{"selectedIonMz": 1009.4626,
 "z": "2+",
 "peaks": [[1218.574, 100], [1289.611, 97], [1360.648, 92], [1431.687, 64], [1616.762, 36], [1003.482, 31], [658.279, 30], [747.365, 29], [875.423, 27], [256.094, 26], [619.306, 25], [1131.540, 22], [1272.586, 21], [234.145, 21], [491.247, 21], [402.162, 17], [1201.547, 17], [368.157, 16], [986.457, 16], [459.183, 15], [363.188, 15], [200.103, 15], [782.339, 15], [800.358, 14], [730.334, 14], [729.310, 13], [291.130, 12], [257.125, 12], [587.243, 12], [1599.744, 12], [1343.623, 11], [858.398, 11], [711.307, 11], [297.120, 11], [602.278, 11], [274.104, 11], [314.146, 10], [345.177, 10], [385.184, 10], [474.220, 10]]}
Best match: DSAQGQAAASQQQQQQESK
Chance of being right: 99%
Mods: none | Calculated monoisotopic mass: 2016.9097 Da | Bonds covered: 15 of 18 | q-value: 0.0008 | From protein: ABC uptake transporter, substrate-binding protein (NVIE_024150, A0A060HND3) | Location: 34-52 | Protein's organism: Nitrososphaera viennensis | Peptide ends: one end was not made by the enzyme
Assigned peaks: 200.103 -> AQ internal, 234.145 -> y2, 256.094 -> b3-18, 257.125 -> QQ internal, 274.104 -> b3, 314.146 -> QGQ internal, 345.177 -> y3-18, 363.188 -> y3, 385.184 -> QQQ internal, 402.162 -> b4, 459.183 -> b5, 474.220 -> y4-17, 491.247 -> y4, 587.243 -> b6, 602.278 -> y5-17, 619.306 -> y5, 658.279 -> b7, 711.307 -> b8-18, 729.310 -> b8, 730.334 -> y6-17, 747.365 -> y6, 782.339 -> b9-18, 800.358 -> b9, 858.398 -> y7-17, 875.423 -> y7, 986.457 -> y8-17, 1003.482 -> y8, 1131.540 -> y9, 1201.547 -> y10-17, 1218.574 -> y10, 1272.586 -> y11-17, 1289.611 -> y11, 1343.623 -> y12-17, 1360.648 -> y12, 1431.687 -> y13, 1599.744 -> y15-17, 1616.762 -> y15

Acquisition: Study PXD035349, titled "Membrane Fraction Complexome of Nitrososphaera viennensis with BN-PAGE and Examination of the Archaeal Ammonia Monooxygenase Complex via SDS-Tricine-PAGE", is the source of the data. The sample analysed here came from Nitrososphaera viennensis EN76. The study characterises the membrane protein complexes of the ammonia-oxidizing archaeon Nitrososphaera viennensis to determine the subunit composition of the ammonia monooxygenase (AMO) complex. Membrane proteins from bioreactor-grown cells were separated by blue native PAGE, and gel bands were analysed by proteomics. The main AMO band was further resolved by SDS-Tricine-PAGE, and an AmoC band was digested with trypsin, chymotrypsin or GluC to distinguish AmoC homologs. Enzymatic digestion was performed using trypsin. MS used: Q Exactive HF. Multiply charged fragments may be listed at their singly charged m/z, since the data were charge-deconvoluted.